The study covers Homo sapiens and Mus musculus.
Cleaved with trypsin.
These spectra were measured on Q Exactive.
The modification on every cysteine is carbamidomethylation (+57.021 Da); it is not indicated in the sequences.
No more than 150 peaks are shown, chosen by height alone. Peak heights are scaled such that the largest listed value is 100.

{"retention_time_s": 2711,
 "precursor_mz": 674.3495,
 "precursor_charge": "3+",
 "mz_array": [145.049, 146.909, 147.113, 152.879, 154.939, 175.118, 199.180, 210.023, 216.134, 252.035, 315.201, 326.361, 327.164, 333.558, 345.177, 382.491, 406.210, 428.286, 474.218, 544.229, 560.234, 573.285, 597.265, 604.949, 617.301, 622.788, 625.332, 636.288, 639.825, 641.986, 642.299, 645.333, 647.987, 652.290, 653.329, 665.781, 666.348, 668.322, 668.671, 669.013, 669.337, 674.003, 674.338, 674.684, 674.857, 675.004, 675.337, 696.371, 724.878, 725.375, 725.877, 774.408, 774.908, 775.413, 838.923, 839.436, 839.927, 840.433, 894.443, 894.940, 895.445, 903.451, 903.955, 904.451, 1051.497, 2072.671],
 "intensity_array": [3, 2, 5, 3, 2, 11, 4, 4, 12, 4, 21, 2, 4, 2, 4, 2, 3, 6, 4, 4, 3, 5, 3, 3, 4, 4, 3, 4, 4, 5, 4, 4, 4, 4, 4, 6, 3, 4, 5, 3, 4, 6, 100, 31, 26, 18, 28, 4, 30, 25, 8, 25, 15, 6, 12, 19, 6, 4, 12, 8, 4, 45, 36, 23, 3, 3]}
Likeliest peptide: SKEEVGINTETSSAERKR (0.90)
PTMs: none; Elemental formula: C81H141N27O33; Error: +4.0 ppm; Matched intensity: 45%; Cleavages seen: 8 of 17; Protein match: Bifunctional 3'-5' exonuclease/ATP-dependent helicase WRN (WRN, Q14191); Species: Homo sapiens; Stretches of unproven order: N8-K17
Ions assigned: 175.118 [y(1)+] | 216.134 [b(2)+] | 327.164 [b(3)-H2O+] | 345.177 [b(3)+] | 474.218 [b(4)+] | 573.285 [b(5)+] | 639.825 [y(11)++] | 645.333 [y(17)+++] | 668.671 [p-NH3+++] | 696.371 [y(12)++] | 724.878 [y(13)++] | 725.375 [y(13)++ iso1] | 725.877 [y(13)++ iso2] | 774.408 [y(14)++] | 774.908 [y(14)++ iso1] | 775.413 [y(14)++ iso2] | 838.923 [y(15)++] | 894.443 [y(16)-H2O++] | 894.940 [y(16)-H2O++ iso1] | 895.445 [y(16)-H2O++ iso2] | 903.451 [y(16)++] | 903.955 [y(16)++ iso1] | 904.451 [y(16)++ iso2]